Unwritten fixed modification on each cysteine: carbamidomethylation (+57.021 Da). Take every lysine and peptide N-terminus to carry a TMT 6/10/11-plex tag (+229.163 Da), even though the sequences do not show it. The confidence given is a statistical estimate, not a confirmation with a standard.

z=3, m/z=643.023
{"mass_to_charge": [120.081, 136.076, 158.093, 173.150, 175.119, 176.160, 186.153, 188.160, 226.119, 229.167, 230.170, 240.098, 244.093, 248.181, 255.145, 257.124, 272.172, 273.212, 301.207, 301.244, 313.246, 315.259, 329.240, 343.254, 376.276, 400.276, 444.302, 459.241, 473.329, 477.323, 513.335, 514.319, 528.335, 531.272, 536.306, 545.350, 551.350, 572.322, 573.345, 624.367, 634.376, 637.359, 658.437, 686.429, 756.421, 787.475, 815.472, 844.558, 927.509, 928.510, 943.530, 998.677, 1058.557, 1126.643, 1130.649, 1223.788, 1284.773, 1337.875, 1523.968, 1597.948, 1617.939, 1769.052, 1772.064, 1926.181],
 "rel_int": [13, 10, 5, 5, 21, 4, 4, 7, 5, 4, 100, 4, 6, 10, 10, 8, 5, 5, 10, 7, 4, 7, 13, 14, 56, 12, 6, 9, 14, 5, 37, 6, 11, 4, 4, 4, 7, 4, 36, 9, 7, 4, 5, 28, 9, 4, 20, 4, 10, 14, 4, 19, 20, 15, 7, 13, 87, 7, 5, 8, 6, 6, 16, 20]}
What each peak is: [(230.170, "intact tag"), (376.276, "y1"), (513.335, "y2"), (573.345, "b3"), (686.429, "b4"), (1058.557, "b7"), (815.472, "b5"), (343.254, "b1"), (624.367, "y3-H2O"), (756.421, "y4"), (315.259, "a1"), (444.302, "b2"), (658.437, "a4"), (943.530, "b6"), (545.350, "a3"), (787.475, "a5")]
Proposed peptides:
1) ITELEQDLNEHK [almost certain, 99%]
PTMs: only the fixed ones
Chemical formula: C78[13C]8H141N19[15N]2O28
Explained intensity: 43%
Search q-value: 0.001
Precursor neutral mass: 1926.047 Da
Stretches of unproven order: N9-E10

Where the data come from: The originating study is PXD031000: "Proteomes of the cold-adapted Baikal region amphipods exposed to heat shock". Experimental condition: organism: Eulimnogammarus cyaneus; material: whole body; mixed conditions: heat shock (24.6 °C, 24 h), control 6 °C before and after exposition, pooled reference. The peptides result from digestion with trypsin. Run on Q Exactive. The peak lists were processed by MaxQuant, which moves fragments of known charge to their 1+ m/z.